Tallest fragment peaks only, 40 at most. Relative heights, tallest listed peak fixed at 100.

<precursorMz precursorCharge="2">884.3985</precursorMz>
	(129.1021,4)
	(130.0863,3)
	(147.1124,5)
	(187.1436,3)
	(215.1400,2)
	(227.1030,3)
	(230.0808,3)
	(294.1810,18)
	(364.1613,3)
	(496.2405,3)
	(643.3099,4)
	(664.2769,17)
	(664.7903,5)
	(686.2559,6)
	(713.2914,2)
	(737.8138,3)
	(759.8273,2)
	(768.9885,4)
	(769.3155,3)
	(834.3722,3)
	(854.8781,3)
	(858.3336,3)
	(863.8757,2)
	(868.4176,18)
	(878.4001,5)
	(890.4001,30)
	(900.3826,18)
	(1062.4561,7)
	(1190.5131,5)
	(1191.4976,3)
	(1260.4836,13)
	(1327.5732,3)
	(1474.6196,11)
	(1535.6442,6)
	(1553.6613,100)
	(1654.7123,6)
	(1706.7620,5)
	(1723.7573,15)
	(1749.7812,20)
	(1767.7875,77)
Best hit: LTPEHQGDPQFSDFK, carrying a sodium ion in place of a proton (+21.982 Da) at an undetermined site, high
Source protein: Type IX secretion system membrane protein PorP/SprF (Fjoh_3951, A5FCV6)
Peak identities: 1553.6613 [y13+]; 1767.7875 [prec+]; 294.1810 [y2+]; 868.4176 [y7+]; 900.3826 [b8+]; 1474.6196 [b13+]; 1062.4561 [y9+]; 1535.6442 [y13-H2O+]; 1654.7123 [y14+]; 147.1124 [y1+]; 1190.5131 [y10+]; 129.1021 [y1-H2O+]; 643.3099 [y5+]; 496.2405 [y4+]; 364.1613 [internal-PEH]; 130.0863 [y1-NH3+]; 187.1436 [a2+]; 1327.5732 [y11+]; 737.8138 [b13++]; 227.1030 [internal-PE]; 215.1400 [b2+]

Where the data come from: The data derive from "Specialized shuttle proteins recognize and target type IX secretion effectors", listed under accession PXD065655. The sample was taken from Flavobacterium johnsoniae. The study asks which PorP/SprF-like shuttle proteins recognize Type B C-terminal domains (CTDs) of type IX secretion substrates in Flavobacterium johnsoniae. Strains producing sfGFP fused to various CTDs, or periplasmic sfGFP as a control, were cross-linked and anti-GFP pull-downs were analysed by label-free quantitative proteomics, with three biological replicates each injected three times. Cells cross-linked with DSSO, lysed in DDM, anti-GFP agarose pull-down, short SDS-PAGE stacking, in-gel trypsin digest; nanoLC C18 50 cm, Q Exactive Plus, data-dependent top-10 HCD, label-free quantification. Sample details: strain: CJ1827 (streptomycin-resistant derivative of ATCC 17061); material: cell lysate; medium: Casitone Yeast Extract (CYE); extract: anti-GFP co-immunoprecipitation after DSSO cross-linking. Peptides were generated by digestion with trypsin. Mass spectrometer: Q Exactive Plus. Peaks come from MaxQuant's processed lists, in which most multiply charged fragments are given as 1+.